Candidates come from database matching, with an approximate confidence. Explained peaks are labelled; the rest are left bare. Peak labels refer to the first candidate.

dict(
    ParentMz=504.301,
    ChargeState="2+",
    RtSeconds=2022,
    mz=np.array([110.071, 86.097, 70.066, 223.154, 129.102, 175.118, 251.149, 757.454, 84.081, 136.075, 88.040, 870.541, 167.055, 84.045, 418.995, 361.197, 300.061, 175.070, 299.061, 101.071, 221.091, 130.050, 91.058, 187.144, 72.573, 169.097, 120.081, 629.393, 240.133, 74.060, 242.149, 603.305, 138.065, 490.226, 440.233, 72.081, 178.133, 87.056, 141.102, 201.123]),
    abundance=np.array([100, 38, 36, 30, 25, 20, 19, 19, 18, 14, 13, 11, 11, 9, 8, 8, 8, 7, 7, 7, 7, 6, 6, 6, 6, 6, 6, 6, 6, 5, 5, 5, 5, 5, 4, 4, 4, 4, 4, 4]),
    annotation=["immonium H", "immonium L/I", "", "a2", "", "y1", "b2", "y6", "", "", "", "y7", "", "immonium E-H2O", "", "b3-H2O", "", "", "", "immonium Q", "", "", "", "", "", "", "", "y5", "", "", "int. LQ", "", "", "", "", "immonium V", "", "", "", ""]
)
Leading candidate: HLQLVLER (prob. 99%)
Modifications: none | Matched intensity: 54% | Backbone bonds with an ion: 4 of 7 | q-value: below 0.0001 | Protein match: Putative Cytochrome P450 (NITMOv2_0520, A0A0K2G7L5) | Position in protein: 54-61 | Observed mass: 1006.587 Da | Stretches of unproven order: L4-E7

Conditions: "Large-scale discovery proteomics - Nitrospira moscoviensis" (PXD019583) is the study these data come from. The sample was taken from Nitrospira moscoviensis. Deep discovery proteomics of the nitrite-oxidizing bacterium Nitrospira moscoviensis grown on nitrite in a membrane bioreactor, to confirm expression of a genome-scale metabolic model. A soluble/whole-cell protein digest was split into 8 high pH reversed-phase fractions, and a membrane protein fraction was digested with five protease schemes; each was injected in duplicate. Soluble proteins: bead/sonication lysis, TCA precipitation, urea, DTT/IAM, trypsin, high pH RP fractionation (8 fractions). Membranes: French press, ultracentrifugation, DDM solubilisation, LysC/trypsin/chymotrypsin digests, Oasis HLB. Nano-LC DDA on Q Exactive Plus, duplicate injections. Experimental condition: run type: fraction series; strain: M-1; genome: NZ_CP011801.1; material: cells; medium: NOB mineral salts medium with nitrite; setting: membrane bioreactor, steady state; extract: soluble protein fraction, high pH reversed-phase fractionated; fraction: high pH fraction 8. Digestion enzyme: trypsin.